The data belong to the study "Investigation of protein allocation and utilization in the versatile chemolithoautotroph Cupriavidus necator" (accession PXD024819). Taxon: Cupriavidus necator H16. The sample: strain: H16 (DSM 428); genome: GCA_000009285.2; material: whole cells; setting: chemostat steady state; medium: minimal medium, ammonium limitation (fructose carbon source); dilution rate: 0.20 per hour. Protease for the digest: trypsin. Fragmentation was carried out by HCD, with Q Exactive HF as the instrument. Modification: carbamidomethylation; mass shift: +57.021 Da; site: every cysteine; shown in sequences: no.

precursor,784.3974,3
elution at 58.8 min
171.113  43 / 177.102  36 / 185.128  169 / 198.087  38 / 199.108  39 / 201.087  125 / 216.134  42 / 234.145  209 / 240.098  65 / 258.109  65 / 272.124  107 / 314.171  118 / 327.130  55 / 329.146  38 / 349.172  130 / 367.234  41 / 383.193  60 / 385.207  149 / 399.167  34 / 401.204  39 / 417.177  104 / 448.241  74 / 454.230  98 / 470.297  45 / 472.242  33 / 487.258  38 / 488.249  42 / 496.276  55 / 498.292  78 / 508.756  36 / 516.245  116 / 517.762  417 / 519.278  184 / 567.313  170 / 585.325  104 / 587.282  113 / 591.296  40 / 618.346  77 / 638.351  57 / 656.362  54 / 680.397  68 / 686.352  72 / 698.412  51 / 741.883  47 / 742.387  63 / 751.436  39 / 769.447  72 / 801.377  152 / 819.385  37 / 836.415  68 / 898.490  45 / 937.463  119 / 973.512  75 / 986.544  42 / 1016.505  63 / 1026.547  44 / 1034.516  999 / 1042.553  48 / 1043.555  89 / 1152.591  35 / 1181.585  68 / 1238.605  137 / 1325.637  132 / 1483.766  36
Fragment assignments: 234.15 y2 +SK, 349.17 y3 +D, 448.24 y4 +V, 519.28 y5 +A, 618.35 y6 +V, 836.42 y7 +W(diox), 937.46 y8 +T, 1034.52 y9 +P, 517.76 y9^2, 1181.59 y10 +F, 591.30 y10^2, 1238.61 y11 +G, 1325.64 y12 +S, 185.13 b2 +IA, 314.17 b3 +E, 385.21 b4 +A, 498.29 b5 +L, 585.33 b6 +S, 698.41 b7 +L, 769.45 b8 +A, 898.49 b9 +E, 1026.55 b10 +Q, 216.13 y2-H2O, 819.39 y7-NH3, 1016.51 y9-H2O, 508.76 y9-H2O^2, 567.31 b6-H2O, 680.40 b7-H2O, 751.44 b8-H2O, 1152.59 b12-H2O, 470.30 a5, 171.11 internal VA, 199.11 internal PT, 201.09 internal AE, 240.10 internal EQ-H2O, 258.11 internal EQ, 272.12 internal AEA, 329.15 internal AEQ, 399.17 internal PTW(diox)-H2O, 401.20 internal EALS, 417.18 internal PTW(diox), 488.25 internal W(diox)VAV, 516.25 internal PTW(diox)V, 587.28 internal PTW(diox)VA, 686.35 internal PTW(diox)VAV
Potential peptides:
#1 IAEALSLAEQSGFPTW(diox)VAVDSK (probable)
PTMs: dioxidation on W16
Formula: C105H163N25O36
Theoretical neutral mass: 2350.1693 Da
Explained intensity: 82%
Bond coverage: 19 of 21
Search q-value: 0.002
Protein match: Small ribosomal subunit protein uS4 (rpsD, Q0K644)
Location: 156-177
Organism: Cupriavidus necator
Precursor neutral mass: 2350.170 Da
Stretches of unproven order: I1-A2, S21-K22